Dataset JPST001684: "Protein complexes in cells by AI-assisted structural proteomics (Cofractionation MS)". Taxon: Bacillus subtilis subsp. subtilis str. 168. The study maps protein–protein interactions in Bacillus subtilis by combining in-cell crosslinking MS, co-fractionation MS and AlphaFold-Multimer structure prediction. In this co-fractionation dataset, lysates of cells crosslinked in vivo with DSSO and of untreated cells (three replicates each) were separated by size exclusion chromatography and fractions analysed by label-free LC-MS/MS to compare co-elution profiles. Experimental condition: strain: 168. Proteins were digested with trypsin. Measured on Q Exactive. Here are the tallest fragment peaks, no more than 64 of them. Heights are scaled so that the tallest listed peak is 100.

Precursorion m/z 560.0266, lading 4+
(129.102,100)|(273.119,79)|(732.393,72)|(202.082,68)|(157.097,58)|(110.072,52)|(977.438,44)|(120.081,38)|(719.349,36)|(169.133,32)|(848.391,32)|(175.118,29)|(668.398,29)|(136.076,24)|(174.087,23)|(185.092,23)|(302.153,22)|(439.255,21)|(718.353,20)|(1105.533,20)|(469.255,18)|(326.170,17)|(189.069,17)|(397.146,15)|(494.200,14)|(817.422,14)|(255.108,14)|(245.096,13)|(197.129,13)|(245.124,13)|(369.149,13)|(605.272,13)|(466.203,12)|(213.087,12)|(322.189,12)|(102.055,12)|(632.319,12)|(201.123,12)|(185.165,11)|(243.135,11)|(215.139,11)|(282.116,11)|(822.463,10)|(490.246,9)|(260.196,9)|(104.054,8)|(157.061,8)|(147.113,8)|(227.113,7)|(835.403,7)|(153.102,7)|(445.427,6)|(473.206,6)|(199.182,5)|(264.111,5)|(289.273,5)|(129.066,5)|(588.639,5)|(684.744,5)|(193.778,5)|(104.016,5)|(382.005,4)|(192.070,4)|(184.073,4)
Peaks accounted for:
157.097,a2
110.072,H immonium
977.438,y7
120.081,F immonium
719.349,y5
848.391,y6
175.118,y1
136.076,Y immonium
185.092,b2
439.255,PVEL internal
1105.533,y8
469.255,y3
326.170,PVE internal
397.146,DSGH internal
494.200,PDSGH internal
322.189,y2
102.055,E immonium
632.319,y4
282.116,b6-H2O^2+
ID: SPDSGHPVELIKEESYFFR
Posterior probability: 99%
Close rivals: none found
Precursor error: -1.2 ppm; Explained intensity: 39%; Bond coverage: 9 of 18; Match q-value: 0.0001; Protein: Methionine--tRNA ligase (metG, P37465); Residues: 158-176; Measured neutral mass: 2236.077 Da; Residues the ladder does not order: S1-P2, D3-I11